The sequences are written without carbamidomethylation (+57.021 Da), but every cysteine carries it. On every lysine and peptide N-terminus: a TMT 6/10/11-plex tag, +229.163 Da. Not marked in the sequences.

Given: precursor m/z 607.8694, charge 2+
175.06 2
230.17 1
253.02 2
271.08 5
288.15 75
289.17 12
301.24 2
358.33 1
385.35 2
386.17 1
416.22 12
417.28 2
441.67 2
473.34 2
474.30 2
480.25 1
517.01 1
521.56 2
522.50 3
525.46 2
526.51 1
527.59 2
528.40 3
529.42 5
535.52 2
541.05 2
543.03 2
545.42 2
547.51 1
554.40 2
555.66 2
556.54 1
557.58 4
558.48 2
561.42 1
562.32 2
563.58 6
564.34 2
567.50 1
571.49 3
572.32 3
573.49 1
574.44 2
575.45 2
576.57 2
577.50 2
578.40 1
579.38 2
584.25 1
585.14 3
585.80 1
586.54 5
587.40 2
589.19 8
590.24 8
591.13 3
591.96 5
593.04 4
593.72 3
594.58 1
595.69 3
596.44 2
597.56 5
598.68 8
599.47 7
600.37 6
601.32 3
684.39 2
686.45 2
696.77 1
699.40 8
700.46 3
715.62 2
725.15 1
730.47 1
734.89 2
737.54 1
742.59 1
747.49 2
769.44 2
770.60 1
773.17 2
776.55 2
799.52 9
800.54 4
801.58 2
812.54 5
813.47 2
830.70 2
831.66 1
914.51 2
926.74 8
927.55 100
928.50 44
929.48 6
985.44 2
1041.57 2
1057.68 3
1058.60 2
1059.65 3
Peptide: ADLAVIDLR
Reliability: very high
Close rivals: nothing close
Monoisotopic mass: 1213.7233 Da
Share of listed intensity explained: 57%
Backbone bonds with an ion: 6 of 8
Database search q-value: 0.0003
Interpreted peaks: 927.55 is b7 | 288.15 is y2 | 928.50 is b7 isotope | 416.22 is b2 | 799.52 is y7 | 699.40 is b5 | 598.68 is p-H2O++ | 600.37 is b4 | 812.54 is b6 | 529.42 is b3 | 800.54 is y7 isotope | 700.46 is b5 isotope | 813.47 is b6 isotope | 686.45 is y6 | 417.28 is b2 isotope

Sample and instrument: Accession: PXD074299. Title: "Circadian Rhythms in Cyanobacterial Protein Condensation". The origin of the sample is Synechococcus elongatus PCC 7942 = FACHB-805. Experimental condition: strain: PCC 7942; time: dawn; extract: insoluble pellet fraction. Enzyme: trypsin. Instrument: Orbitrap Fusion Lumos (fragmentation by CID). Fragments were measured at unit resolution, so match them within 0.5 m/z.